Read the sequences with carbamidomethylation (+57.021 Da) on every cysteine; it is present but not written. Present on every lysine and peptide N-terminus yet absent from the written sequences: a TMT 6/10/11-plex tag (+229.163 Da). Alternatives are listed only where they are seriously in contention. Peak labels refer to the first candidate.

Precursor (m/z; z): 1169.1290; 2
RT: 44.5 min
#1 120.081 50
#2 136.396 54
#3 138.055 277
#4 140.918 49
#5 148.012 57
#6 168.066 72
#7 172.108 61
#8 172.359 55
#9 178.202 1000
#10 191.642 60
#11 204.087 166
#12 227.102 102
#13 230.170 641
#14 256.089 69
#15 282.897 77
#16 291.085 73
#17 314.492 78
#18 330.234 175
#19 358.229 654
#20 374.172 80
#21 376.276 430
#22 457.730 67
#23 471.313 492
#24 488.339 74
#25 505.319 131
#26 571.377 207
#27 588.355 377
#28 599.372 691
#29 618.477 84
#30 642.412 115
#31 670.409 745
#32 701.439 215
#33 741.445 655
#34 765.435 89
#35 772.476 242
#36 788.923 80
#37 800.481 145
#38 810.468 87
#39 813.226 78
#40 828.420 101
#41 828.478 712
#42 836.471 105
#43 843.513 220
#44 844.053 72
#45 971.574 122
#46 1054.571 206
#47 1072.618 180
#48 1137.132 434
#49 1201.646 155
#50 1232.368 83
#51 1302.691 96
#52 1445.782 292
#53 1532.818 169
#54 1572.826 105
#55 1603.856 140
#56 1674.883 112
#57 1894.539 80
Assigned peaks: 120.081 imm F, 227.102 internal PE, 230.170 whole tag, 330.234 a1, 358.229 b1, 374.172 internal PEF, 376.276 y1, 471.313 b2, 505.319 y2, 571.377 a3, 588.355 y3-CH4SO, 599.372 b3, 642.412 a4, 670.409 b4, 701.439 y4-CH4SO, 741.445 b5, 765.435 y4, 772.476 y5-CH4SO, 800.481 a6, 810.468 b6-H2O, 828.478 b6, 836.471 y5, 843.513 y6-CH4SO, 971.574 y7-CH4SO, 1054.571 b8, 1072.618 y8-CH4SO, 1137.132 parent-CH4SO(2+), 1201.646 b9, 1302.691 b10, 1445.782 y11-CH4SO, 1532.818 y12-CH4SO, 1572.826 b13, 1603.856 y13-CH4SO, 1674.883 y14-CH4SO
Possible peptides:
  QLQAASPEFTQAAIM[Oxidation]EK: 99%
Chemical formula: C97[13C]8H171N23[15N]2O32S; Calculated mass: 2336.2452 Da; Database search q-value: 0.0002; Protein's organism: Mus musculus; Precursor neutral mass: 2336.243 Da

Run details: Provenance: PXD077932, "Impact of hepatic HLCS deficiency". Organism(s): Mus musculus. Conditions of this sample: run type: fraction series; material: liver; genotype: Hlcs floxed; time: 24 h fasted; tmt mix: eGFP-injected control and iCre-injected Hlcs liver knockout; fraction: 2. Digestion was done with trypsin. MS/MS on Orbitrap Fusion Lumos, fragmentation by HCD.